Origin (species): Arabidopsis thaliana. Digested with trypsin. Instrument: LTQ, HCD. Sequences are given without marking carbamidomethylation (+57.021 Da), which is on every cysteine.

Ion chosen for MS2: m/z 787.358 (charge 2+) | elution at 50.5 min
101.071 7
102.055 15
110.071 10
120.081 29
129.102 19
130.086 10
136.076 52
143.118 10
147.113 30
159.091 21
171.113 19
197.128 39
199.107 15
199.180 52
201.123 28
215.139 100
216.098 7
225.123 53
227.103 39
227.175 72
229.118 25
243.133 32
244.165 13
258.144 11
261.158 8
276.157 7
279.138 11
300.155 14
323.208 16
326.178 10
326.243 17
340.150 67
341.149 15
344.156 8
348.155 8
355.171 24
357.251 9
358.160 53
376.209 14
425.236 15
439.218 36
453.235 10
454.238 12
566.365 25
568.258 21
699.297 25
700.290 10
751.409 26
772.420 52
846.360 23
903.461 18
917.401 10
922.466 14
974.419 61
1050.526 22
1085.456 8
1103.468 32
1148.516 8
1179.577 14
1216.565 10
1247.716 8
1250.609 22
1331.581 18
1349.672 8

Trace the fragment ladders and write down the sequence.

The precursor is at m/z 787.358, its charge is 2+, and its neutral mass is 1572.701 Da.

y ions, from the C-terminus, starting at water plus a proton (19.018):
y1 147.113: +128.095 = K
y2 276.157: +129.044 = E
y3 439.218: +163.061 = Y
y4 568.258: +129.040 = E
y5 699.297: +131.039 = M
y6 846.360: +147.063 = F
y7 917.401: +71.041 = A
y8 974.419: +57.018 = G
y9 1103.468: +129.049 = E
y10 1216.565: +113.097 = L/I
y11 1331.581: +115.016 = D
Step from the last y ion to MH+: 242.13 = a gap that could be E + L/I, or K + N

From the N-terminus, the b series, with one proton (1.007) as its origin:
b2 243.133: +242.126 = a gap that could be E + L/I, or K + N
b3 358.160: +115.027 = D

Combined: <gap 242.126>DLEGAFMEYEK. These steps give only the mass of each gap. L is written for L/I.

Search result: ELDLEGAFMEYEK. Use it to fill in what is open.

Gap 242.126 -> EL (242.127)
Its calculated mass is 1572.702 Da, and the precursor gives 1572.701.

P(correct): 99%
Ions assigned: 102.06: a1, 120.08: immonium F, 129.10: y1-18, 130.09: y1-17, 136.08: immonium Y, 147.11: y1, 201.12: internal LD-28, 215.14: a2, 225.12: b2-18, 229.12: internal LD, 243.13: b2, 258.14: y2-18, 276.16: y2, 300.16: internal LEG, 340.15: b3-18, 358.16: b3, 439.22: y3, 453.24: b4-18, 568.26: y4, 699.30: y5, 846.36: y6, 917.40: y7, 974.42: y8, 1085.46: y9-18, 1103.47: y9, 1216.57: y10, 1331.58: y11